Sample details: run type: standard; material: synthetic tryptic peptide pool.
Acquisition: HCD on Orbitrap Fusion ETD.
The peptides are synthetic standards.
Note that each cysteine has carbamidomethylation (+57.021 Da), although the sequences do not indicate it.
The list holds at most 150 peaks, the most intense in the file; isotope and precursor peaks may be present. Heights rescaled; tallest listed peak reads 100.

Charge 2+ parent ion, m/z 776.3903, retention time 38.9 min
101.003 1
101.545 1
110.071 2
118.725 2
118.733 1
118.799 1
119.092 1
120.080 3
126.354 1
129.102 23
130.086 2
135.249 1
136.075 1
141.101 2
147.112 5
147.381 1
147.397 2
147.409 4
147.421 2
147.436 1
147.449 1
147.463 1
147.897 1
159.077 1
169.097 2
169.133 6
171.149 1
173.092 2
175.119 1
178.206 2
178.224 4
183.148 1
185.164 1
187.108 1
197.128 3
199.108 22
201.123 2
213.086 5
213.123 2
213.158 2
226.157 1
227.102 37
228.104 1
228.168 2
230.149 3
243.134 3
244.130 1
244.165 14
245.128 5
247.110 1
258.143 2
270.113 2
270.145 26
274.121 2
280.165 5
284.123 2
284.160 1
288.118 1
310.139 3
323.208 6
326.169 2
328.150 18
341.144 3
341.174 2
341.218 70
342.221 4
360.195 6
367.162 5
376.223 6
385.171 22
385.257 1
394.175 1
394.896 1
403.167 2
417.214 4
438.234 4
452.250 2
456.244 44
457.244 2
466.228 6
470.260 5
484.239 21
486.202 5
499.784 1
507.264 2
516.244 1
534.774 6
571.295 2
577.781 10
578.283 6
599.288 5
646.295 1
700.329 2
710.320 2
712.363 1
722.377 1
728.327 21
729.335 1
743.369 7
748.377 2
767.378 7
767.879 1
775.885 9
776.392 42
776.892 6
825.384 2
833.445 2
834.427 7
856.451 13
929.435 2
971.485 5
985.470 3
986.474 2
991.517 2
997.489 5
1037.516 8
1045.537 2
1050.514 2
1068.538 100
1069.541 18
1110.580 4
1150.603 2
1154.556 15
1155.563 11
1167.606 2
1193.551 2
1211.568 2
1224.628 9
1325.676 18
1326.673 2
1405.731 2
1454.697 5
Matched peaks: 147.112 is y1+ +K, 244.165 is y2+ +P, 341.218 is y3+ +P, 470.260 is y4+ +E, 743.369 is y6+ +CL, 856.451 is y7+ +L, 971.485 is y8+ +D, 1068.538 is y9+ +P, 534.774 is y9++, 1167.606 is y10+ +V, 1224.628 is y11+ +G, 1325.676 is y12+ +T, 227.102 is b2+ +PE, 328.150 is b3+ +T, 385.171 is b4+ +G, 484.239 is b5+ +V, 1211.568 is b11+, 129.102 is y1-H2O+, 130.086 is y1-NH3+, 226.157 is y2-H2O+, 323.208 is y3-H2O+, 452.250 is y4-H2O+, 310.139 is b3-H2O+, 367.162 is b4-H2O+, 466.228 is b5-H2O+, 1193.551 is b11-H2O+, 199.108 is a2+, 456.244 is a5+, 767.378 is precursor-H2O++, 776.392 is precursor++, 159.077 is int. TG, 169.133 is int. VP-CO, 197.128 is int. VP, 213.086 is int. PD, 243.134 is int. LE, 258.143 is int. TGV, 270.113 is int. ETG-H2O, 274.121 is int. LC, 288.118 is int. ETG, 326.169 is int. PDL, 403.167 is int. CLE, 486.202 is int. PDLC, 516.244 is int. LCLE, 599.288 is int. PDLCL, 728.327 is int. PDLCLE, 228.104 is b2+ isotope, 342.221 is y3+ isotope, 457.244 is a5+ isotope, 729.335 is int. PDLCLE isotope, 767.879 is precursor-H2O++ isotope, 776.892 is precursor++ isotope, 1069.541 is y9+ isotope, 1326.673 is y12+ isotope
Sequences that fit:
#1 PETGVPDLCLEPPK [0.99]
Formula: C68H110N16O23S
Calculated mass: 1550.7650 Da
Error: +0.6 ppm
Bonds covered: 11 of 13
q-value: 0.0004
Peptide ends: one end was not made by the enzyme
Residues the ladder does not order: P1-E2, C9-L10